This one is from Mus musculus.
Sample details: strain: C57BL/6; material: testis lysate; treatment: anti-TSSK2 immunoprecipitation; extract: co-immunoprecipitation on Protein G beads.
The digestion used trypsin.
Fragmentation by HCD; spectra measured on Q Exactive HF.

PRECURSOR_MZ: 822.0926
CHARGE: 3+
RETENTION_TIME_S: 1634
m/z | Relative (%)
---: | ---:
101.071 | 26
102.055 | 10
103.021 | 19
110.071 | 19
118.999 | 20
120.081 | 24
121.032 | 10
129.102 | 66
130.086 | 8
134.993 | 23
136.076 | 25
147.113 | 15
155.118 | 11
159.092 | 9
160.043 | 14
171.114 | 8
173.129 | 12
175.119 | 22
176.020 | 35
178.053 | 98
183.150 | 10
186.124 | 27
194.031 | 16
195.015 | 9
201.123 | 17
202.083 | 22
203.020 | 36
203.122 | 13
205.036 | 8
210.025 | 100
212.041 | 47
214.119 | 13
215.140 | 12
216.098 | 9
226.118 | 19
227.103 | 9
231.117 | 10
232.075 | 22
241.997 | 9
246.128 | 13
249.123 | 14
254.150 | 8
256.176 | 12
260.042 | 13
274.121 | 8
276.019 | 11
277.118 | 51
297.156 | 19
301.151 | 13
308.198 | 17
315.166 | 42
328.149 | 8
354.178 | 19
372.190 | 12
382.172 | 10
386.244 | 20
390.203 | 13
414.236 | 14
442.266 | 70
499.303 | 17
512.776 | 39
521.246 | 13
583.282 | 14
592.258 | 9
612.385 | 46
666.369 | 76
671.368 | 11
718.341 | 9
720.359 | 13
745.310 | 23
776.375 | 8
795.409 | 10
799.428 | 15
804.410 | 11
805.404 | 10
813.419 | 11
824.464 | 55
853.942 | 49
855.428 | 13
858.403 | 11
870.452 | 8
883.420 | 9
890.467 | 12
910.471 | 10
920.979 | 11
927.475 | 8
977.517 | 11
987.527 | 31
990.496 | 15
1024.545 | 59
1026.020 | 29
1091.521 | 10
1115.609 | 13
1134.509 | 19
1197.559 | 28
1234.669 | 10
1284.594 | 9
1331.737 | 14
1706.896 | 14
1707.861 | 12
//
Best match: LSNVAC[+57.0215]IPETTYKYPDLPINR - high, 99%
Elemental formula: C110H174N28O34S
Monoisotopic mass: 2463.2468 Da
Precursor error: +3.7 ppm
Matched intensity: 25%
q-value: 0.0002
Measured neutral mass: 2463.256 Da
Assignments: 102.055 [immonium E]; 136.076 [immonium Y]; 173.129 [a(2)]; 175.119 [y(1)]; 201.123 [b(2)]; 297.156 [b(3)-H2O]; 301.151 [int(SNV)]; 315.166 [b(3)]; 328.149 [int(PET)]; 372.190 [int(SNVA)]; 414.236 [b(4)]; 499.303 [y(4)]; 592.258 [int(PETTY)]; 612.385 [y(5)]; 720.359 [int(PETTYK)]; 805.404 [y(13)²⁺]; 824.464 [y(7)]; 853.942 [y(14)²⁺]; 855.428 [b(8)]; 910.471 [y(15)²⁺]; 987.527 [y(8)]; 990.496 [y(16)²⁺]; 1026.020 [y(17)²⁺]; 1115.609 [y(9)]; 1706.896 [y(14)]